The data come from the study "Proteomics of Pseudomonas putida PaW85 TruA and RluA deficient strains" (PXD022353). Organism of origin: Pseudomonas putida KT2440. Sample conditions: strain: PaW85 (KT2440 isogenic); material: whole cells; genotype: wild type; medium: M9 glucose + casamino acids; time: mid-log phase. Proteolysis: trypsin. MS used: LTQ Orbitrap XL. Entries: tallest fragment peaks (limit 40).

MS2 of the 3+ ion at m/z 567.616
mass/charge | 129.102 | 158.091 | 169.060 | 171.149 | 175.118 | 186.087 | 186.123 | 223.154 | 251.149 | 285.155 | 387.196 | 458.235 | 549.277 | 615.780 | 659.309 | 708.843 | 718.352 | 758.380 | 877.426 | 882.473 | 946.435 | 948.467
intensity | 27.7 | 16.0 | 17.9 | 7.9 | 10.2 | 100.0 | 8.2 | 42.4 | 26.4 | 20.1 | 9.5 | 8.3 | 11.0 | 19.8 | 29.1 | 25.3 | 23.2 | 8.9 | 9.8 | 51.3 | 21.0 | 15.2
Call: GQVVGEGKGGNPYAPDR [99%]
PTMs: none
Theoretical neutral mass: 1699.8278 Da
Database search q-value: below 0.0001
Order not fixed by the main ion series: G1-Q2, G5-K8, G9-N11, P12-Y13, P15-D16
Fragment ions:
158.091  a2
169.060  b2-NH3
175.118  y1
186.087  b2
186.123  int. GK
285.155  b3
387.196  y3
458.235  y4
659.309  y13²⁺
708.843  y14²⁺
718.352  y6
758.380  y15²⁺
946.435  y9